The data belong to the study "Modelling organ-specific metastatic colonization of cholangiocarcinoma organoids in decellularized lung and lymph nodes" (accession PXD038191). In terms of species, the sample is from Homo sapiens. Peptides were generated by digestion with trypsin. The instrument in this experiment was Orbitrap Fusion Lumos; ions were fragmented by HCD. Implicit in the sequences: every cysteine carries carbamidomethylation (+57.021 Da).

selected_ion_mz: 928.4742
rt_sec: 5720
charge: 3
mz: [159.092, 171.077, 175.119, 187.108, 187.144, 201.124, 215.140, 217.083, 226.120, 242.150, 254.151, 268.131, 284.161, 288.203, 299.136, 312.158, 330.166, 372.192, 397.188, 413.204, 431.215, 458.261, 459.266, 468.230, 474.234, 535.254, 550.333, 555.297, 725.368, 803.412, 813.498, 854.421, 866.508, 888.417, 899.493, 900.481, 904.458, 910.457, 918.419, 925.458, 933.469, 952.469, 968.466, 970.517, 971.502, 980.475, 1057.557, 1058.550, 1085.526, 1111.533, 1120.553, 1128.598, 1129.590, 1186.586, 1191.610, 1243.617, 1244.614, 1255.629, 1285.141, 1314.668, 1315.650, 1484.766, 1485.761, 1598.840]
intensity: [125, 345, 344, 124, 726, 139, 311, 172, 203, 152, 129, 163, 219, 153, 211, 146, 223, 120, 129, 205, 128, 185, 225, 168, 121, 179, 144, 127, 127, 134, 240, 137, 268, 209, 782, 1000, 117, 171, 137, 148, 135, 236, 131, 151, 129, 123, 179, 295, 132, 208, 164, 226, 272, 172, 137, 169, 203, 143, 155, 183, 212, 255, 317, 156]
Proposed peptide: TLSELMSQTGHLGLAN[Deamidated]ASAPSGEQ[Deamidated]LLR
Conf.: fairly confident, 95%
Competing matches: -
Intensity explained: 43%
Protein: Laminin subunit alpha-5 (LAMA5, O15230)
Protein positions: 2288-2314
Order not fixed by the main ion series: T1-L2, S3-E4, M6-H11, G13-L14, S18-A19, P20-L25
Peak assignments:
- y1, 175.119
- a2, 187.144
- internal LS, 201.124
- b2, 215.140
- internal SE, 217.083
- internal GLA, 242.150
- b3-H2O, 284.161
- y2, 288.203
- internal LSE-H2O, 312.158
- internal LSE, 330.166
- b4-H2O, 413.204
- b4, 431.215
- b17-H2O(2+), 854.421
- y8, 900.481
- y10, 1058.550
- y22(2+), 1120.553
- y11, 1129.590
- y12, 1244.614
- y25(2+), 1285.141
- y13, 1315.650
- y15, 1485.761
- y16, 1598.840